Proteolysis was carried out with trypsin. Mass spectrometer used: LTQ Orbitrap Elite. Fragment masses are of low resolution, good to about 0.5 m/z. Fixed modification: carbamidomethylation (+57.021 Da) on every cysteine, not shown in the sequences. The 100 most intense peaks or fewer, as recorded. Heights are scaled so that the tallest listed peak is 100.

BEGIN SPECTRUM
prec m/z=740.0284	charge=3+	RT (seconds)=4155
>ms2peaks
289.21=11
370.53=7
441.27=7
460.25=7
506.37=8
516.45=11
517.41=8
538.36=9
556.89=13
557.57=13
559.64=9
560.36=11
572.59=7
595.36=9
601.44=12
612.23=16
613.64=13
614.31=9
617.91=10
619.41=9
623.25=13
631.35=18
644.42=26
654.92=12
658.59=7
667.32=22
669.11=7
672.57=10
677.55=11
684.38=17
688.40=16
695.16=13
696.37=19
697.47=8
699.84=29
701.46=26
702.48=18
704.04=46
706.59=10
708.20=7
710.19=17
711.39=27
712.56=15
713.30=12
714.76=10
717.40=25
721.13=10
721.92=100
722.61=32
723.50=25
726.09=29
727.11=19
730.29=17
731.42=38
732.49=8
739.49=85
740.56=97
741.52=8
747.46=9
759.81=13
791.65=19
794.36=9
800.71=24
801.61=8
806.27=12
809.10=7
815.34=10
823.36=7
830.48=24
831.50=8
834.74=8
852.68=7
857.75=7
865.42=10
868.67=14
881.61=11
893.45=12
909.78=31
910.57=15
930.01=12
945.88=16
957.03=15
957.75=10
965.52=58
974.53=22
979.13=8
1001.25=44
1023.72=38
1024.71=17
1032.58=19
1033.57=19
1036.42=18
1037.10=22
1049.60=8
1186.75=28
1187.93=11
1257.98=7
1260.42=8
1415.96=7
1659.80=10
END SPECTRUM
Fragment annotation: 289.21: y3, 516.45: y5, 644.42: y6, 701.46: y7, 830.48: y8, 1032.58: y10, 654.92: y12^2, 800.71: y14^2, 506.37: b5, 619.41: b6, 747.46: b7, 1023.72: b9, 1186.75: b10, 695.16: b12^2, 965.52: b17^2, 1001.25: b18^2, 684.38: y7-NH3, 601.44: b6-H2O, 893.45: b8-NH3, 831.50: y8 13C, 1024.71: b9 13C, 1187.93: b10 13C
Candidate sequences:
* AAEAYLQYLYSDEGQNIAAK 0.99
Formula: C99H148N24O34
Calculated mass: 2217.0590 Da
Residues whose order the peaks leave open: A1-Y5, S11-D12, N16-I17, A19-K20